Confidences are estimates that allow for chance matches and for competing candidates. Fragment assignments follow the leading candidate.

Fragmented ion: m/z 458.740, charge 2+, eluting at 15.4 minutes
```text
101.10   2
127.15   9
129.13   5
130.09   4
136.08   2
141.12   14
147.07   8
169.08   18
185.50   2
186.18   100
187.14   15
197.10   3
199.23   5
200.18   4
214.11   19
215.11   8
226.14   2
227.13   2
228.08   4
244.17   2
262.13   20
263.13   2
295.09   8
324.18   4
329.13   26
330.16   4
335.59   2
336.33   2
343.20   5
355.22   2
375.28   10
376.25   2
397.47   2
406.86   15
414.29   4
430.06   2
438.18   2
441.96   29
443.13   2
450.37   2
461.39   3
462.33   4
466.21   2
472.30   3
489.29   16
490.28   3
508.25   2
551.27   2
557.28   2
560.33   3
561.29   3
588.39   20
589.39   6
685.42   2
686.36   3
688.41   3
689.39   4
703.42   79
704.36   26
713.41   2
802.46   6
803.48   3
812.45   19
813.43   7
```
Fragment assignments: y1 (147.07) | y2 (262.13) | y3 (375.28) | y4 (489.29) | y5 (588.39) | y6 (703.42) | y7 (802.46) | b2 (214.11) | b3 (329.13) | y1-H2O (129.13) | y4-NH3 (472.30) | y6-H2O (685.42) | y6-NH3 (686.36) | b2-NH3 (197.10) | a2 (186.18) | y3+i (376.25) | y4+i (490.28) | y5+i (589.39) | y6+i (704.36) | y7+i (803.48)
Match: NVDVNIDK [high, 99%]
Modified residues: none
Formula: C38H65N11O15
Monoisotopic mass: 915.4662 Da
Intensity explained: 61%
Cleavages seen: 7 of 7
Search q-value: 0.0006
Taxon: Ruminiclostridium cellulolyticum
Observed mass: 915.465 Da
Order taken from the database: none

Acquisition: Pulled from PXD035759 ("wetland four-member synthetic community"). Sample conditions: organism: Ruminiclostridium cellulolyticum + Desulfovibrio vulgaris + Methanospirillum hungatei + Methanosaeta concilii; strain: H10 + Hildenborough + JF-1 + GP6; material: cells (quad-culture cell pellet); medium: modified VM medium with 10 g/L cellulose. Proteolysis was carried out with trypsin. The measurements used LTQ Orbitrap Elite as the mass spectrometer and HCD for fragmentation. Fragment tolerance: 0.5 m/z.